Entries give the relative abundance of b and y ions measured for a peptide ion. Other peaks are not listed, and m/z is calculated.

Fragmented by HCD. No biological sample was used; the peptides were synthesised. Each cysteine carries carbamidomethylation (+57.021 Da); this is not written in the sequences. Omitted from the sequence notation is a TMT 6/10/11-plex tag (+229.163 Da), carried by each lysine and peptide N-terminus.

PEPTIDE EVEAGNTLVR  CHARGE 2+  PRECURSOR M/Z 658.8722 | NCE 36
• 175.119	31 [y1]
• 274.187	3 [y2]
• 359.213	23 [b1]
• 387.271	3 [y3]
• 458.281	9 [b2]
• 488.319	3 [y4]
• 587.324	16 [b3]
• 602.362	1 [y5]
• 658.361	9 [b4]
• 659.383	100 [y6]
• 715.382	10 [b5]
• 730.421	13 [y7]
• 829.425	13 [b6]
• 859.463	7 [y8]
• 930.473	14 [b7]
• 958.532	13 [y9]
• 1043.557	5 [b8]
• 1142.625	5 [b9]

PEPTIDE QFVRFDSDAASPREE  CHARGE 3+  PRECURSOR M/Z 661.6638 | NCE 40
• 120.081	41 [imm(F)]
• 358.229	31 [b1]
• 380.185	6 [y7++]
• 380.737	15 [b4++]
• 454.271	7 [b5++]
• 505.297	63 [b2]
• 511.785	78 [b6++]
• 530.257	25 [y4]
• 604.366	35 [b3]
• 612.814	100 [b8++]
• 617.289	19 [y5]
• 648.333	28 [b9++]
• 683.851	41 [b10++]
• 688.326	25 [y6]
• 727.367	24 [b11++]
• 759.363	91 [y7]
• 874.390	12 [y8]
• 961.422	46 [y9]
• 1076.449	14 [y10]
• 1223.517	14 [y11]

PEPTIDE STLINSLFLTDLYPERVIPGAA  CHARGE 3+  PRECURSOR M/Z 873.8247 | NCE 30
• 161.092	6 [y2]
• 218.114	6 [y3]
• 315.166	100 [y4]
• 317.202	4 [b1]
• 428.250	3 [y5]
• 531.334	8 [b3]
• 644.418	13 [b4]
• 683.420	4 [y7]
• 845.493	15 [b6]
• 909.515	51 [y9]
• 958.577	28 [b7]
• 1047.078	10 [b16++]
• 1072.579	21 [y10]
• 1096.612	52 [b17++]
• 1105.646	20 [b8]
• 1153.154	65 [b18++]
• 1185.663	8 [y11]
• 1218.729	4 [b9]
• 1300.690	6 [y12]
• 1401.737	7 [y13]
• 1434.804	8 [b11]